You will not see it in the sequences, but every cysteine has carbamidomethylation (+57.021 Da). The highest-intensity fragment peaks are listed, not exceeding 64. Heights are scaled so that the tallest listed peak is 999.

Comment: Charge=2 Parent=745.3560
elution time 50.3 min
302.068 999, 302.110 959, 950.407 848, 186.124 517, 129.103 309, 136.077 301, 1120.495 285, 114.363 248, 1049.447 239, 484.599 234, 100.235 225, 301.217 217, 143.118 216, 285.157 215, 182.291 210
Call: AGIQAVDSGQMEGAR
Estimated probability: 60%
Lower-ranked matches: something unlisted (prob. 40%)
Precursor neutral mass: 1488.697 Da
Explained peaks: 950.407 y9; 1120.495 y11; 1049.447 y10

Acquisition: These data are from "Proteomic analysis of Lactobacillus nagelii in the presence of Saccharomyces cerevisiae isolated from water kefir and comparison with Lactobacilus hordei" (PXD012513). Sample conditions: organism: Liquorilactobacillus hordei; strain: TMW 1.1822; material: whole culture cells; treatment: none (single culture); time: 10 hour; medium: water kefir medium. Digestion protease: trypsin. Tandem mass spectra were obtained on Q Exactive HF by means of HCD fragmentation.